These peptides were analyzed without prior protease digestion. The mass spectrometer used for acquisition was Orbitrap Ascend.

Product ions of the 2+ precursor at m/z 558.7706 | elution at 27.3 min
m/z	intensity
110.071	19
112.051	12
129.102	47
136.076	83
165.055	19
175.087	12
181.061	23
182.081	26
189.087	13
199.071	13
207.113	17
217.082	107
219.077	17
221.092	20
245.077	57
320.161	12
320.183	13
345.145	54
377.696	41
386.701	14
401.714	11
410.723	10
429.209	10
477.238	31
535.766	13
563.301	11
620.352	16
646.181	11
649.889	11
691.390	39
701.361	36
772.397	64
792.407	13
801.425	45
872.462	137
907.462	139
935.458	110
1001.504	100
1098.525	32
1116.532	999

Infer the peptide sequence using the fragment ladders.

The precursor sits at m/z 558.7706 with charge 2+, so the neutral mass is 1115.527 Da.

Stepping through the y ions from the C-terminus, beginning from water plus a proton (19.018):
y1 182.081: +163.063 = Y
y2 345.145: +163.064 = Y
y? 801.425: +456.280 = a gap, left open
y? 872.462: +71.037 = A
y? 1001.504: +129.042 = E
The gap from the last y ion to the whole peptide (MH+) is 115.03, which corresponds to D

b ions, from the N-terminus, starting at a proton (1.007):
b2 245.077: +244.070 = perhaps D + E, or M(+15.99) + P (order unknown)
b? 701.361: +456.284 = a gap, left open
b? 772.397: +71.036 = A
b? 935.458: +163.061 = Y
Whole peptide (MH+, less water) minus the last b ion: 163.07 = Y

Joining the ladders at b 701.361 and y 801.425: 385.24 = a gap, left open

The steps fix DEA<gap 385.24>AYY, where a mass stands for residues that they leave open.

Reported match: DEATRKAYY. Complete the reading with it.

Gap 385.24 -> TRK (385.244)
Total: 1115.525 Da calculated, 1115.527 Da from the precursor.

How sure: 99%
Labelled peaks: {"p": 1116.532, "a8": 907.462, "y7": 872.462, "b8": 935.458, "a2": 217.082, "y8": 1001.504, "imm. Y": 136.076, "b7": 772.397, "b2": 245.077, "y2": 345.145, "y6": 801.425, "b7-H2O++": 377.696, "b6": 701.361, "y1": 182.081, "b7++": 386.701}